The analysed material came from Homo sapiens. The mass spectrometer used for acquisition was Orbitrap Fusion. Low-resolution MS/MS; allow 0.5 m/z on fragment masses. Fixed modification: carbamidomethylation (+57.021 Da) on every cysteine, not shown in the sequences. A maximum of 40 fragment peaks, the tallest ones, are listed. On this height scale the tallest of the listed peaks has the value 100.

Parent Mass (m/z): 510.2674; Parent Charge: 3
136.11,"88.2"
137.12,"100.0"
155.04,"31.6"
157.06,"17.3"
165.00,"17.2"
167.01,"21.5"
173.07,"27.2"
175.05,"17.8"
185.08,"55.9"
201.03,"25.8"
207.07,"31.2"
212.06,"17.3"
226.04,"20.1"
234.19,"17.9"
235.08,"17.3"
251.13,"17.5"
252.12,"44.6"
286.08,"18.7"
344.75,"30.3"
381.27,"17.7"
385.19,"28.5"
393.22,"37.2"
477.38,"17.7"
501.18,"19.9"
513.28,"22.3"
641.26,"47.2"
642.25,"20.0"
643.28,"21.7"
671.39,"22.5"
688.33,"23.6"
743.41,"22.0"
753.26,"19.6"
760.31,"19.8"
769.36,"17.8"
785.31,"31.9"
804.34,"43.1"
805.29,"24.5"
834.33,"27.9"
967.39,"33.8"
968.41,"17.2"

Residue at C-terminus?
R (arginine).

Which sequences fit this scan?
VPNDK(+8.01)YYGAQTVR(+10.01)
Estimated confidence: confident, 99%
Runners-up: none in contention

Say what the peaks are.
Imm-Y (136.11) | y1-H2O (167.01) | y1 (185.08) | y3 (385.19) | y12 3+ (477.38) | y4 (513.28) | y6 (641.26) | y6 iso1 (642.25) | y7 (804.34) | y7 iso1 (805.29) | y8 (967.39) | y8 iso1 (968.41)

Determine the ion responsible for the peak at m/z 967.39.
The m/z 967.39 peak is y8, meaning the last 8 residues (YYGAQTVR), charge 1+.

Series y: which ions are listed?
y1, y3, y4, y6, y7, y8 and y12.

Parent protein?
Fumarate hydratase, mitochondrial (FH, P07954), residues 62 to 74.